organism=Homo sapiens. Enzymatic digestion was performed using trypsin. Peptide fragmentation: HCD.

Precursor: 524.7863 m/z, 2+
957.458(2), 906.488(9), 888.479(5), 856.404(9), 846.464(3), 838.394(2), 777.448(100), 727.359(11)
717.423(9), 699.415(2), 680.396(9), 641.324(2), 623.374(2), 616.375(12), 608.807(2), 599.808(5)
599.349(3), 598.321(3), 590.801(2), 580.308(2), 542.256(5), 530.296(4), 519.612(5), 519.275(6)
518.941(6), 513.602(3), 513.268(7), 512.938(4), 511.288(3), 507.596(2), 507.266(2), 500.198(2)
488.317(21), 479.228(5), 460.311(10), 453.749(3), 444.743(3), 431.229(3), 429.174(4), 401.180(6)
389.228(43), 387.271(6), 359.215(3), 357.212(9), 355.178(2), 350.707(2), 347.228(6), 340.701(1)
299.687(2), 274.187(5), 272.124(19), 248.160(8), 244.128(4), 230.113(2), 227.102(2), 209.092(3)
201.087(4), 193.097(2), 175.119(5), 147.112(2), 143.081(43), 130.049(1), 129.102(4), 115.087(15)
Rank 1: AAEPGYLVTK (confidence 0.70) / AAQ(+0.98)PGYLVTK (confidence 0.20)
The fragments do not clearly separate these candidates.
Identified fragments (first sequence): a2 = 115.09, y1-H2O = 129.10, b2 = 143.08, y1 = 147.11, internal-AE = 201.09, internal-EP-H2O = 209.09, internal-EP = 227.10, a3 = 244.13, y2 = 248.16, b3 = 272.12, y6(2+) = 340.70, y3 = 347.23, y7(2+) = 389.23, internal-PGYL = 431.23, y8-H2O(2+) = 444.74, y8(2+) = 453.75, y4 = 460.31, internal-PGYLV = 530.30, y5 = 623.37, y6 = 680.40, y7 = 777.45, y8-H2O = 888.48, y8 = 906.49